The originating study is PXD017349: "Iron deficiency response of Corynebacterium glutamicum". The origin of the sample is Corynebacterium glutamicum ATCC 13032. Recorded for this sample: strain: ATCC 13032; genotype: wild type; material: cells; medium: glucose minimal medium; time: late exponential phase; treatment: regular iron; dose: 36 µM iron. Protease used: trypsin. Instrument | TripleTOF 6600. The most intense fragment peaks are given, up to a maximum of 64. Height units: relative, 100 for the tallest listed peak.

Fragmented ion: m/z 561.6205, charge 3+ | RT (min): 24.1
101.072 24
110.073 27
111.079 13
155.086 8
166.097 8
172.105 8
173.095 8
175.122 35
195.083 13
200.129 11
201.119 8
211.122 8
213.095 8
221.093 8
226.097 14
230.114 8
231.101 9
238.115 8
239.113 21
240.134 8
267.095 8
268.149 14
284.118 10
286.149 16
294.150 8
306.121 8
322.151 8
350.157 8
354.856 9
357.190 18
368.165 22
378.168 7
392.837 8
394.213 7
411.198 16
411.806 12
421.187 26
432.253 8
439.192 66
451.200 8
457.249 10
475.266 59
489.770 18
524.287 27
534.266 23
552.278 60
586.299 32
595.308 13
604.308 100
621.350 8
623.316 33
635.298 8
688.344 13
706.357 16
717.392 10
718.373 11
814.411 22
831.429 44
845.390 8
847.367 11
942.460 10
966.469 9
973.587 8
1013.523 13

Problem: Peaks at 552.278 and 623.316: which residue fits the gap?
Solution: The residue mass of alanine (A) is 71.037, which matches the gap of 71.038.

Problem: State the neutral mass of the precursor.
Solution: 1681.840 Da. Working: subtract the proton mass 1.00728 from the m/z, then multiply by 3.

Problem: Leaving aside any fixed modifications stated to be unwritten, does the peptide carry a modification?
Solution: No reportable modification.

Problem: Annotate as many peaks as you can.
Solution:
| m/z | ion |
|---|---|
| 175.122 | y1 |
| 475.266 | y4 |
| 604.308 | y5 |
| 717.392 | y6 |
| 831.429 | y7 |
| 239.113 | b2 |
| 439.192 | b4 |
| 552.278 | b5 |
| 623.316 | b6 |
| 966.469 | b9 |
| 286.149 | y2-NH3 |
| 357.190 | y3-NH3 |
| 457.249 | y4-H2O |
| 586.299 | y5-H2O |
| 814.411 | y7-NH3 |
| 942.460 | y8-NH3 |
| 421.187 | b4-H2O |
| 534.266 | b5-H2O |
| 706.357 | b7-H2O |
| 211.122 | a2 |
| 411.198 | a4 |
| 524.287 | a5 |
| 173.095 | int. AT |
| 230.114 | int. TQ |
| 101.072 | immonium Q |
| 110.073 | immonium H |

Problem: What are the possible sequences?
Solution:
#1 HTEAIATQNIETAQR (prob. 99%)